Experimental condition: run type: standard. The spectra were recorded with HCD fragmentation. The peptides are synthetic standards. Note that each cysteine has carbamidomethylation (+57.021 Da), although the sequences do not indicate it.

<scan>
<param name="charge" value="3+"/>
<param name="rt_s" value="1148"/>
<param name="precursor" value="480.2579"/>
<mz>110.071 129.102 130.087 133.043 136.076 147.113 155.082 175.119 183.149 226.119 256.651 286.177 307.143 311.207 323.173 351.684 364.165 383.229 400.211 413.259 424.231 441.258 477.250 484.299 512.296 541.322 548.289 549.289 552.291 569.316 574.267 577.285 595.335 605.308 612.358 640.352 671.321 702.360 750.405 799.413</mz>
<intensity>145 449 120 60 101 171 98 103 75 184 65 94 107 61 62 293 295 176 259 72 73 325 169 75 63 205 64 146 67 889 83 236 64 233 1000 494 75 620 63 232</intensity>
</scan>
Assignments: 147.113 [y1 +K], 307.143 [y2 +C], 364.165 [y3 +G], 477.250 [y4 +L], 548.289 [y5 +A], 605.308 [y6 +G], 702.360 [y7 +P], 351.684 [y7++], 799.413 [y8 +P], 400.211 [y8++], 441.258 [b5], 512.296 [b6 +A], 256.651 [b6++], 569.316 [b7 +G], 640.352 [b8 +A], 129.102 [y1-H2O], 130.087 [y1-NH3], 424.231 [b5-NH3], 552.291 [b7-NH3], 413.259 [a5], 484.299 [a6], 541.322 [a7], 612.358 [a8], 155.082 [PG internal], 226.119 [GAP internal], 323.173 [GAPP internal], 133.043 [imm. C(cam)]
First choice: RAAAAAGAPPGALGCK
Assignment confidence: high, 99%
Formula: C60H103N21O18S
Calculated monoisotopic mass: 1437.7511 Da
Matched intensity: 83%
Order taken from the database: R1-A5